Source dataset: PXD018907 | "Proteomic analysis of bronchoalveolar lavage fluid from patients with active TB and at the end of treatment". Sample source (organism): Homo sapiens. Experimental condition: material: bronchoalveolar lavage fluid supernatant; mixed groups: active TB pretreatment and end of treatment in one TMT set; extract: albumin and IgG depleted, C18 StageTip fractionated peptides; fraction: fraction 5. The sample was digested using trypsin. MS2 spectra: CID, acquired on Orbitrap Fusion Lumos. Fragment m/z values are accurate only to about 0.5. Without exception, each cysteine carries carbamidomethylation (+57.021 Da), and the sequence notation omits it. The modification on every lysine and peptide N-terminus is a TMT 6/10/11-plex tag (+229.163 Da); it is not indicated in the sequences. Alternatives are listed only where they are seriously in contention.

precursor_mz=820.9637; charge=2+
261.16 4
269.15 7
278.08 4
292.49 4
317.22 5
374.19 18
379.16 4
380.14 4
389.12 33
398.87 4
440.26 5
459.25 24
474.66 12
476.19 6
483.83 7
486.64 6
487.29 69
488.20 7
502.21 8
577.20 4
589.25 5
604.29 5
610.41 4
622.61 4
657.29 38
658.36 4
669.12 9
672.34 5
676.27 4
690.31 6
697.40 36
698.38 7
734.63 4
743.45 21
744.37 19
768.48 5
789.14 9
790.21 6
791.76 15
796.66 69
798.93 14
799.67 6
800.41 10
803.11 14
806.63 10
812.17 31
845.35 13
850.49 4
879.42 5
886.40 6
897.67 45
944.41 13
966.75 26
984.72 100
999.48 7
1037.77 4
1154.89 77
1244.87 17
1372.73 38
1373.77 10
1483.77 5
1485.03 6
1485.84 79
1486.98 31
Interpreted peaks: 984.72 b8; 1485.84 b12; 796.66 b6; 487.29 b3; 897.67 b7; 657.29 y5; 1372.73 b11; 697.40 b5; 1486.98 b12+i; 812.17 prec-18^2; 459.25 a3; 744.37 y6; 374.19 b2; 1244.87 b10; 845.35 y7; 944.41 y8; 1373.77 b11+i; 269.15 y2; 698.38 b5+i; 488.20 b3+i; 768.48 a6; 317.22 b1; 379.16 y3-18; 658.36 y5+i
Matches: {"SGIPIVTSPYQIH": "confident, 99%"}
PTMs: only the fixed ones | Calculated mass: 1639.9136 Da | Precursor error: -0.5 ppm | Intensity explained: 63% | Backbone bonds with an ion: 10 of 12 | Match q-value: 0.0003 | Protein: Complement C3 (C3, P01024) | Taxon: Homo sapiens | Precursor neutral mass: 1639.913 Da | Cleavage: one end was not made by the enzyme | Order not fixed by the main ion series: P4-I5, P9-Y10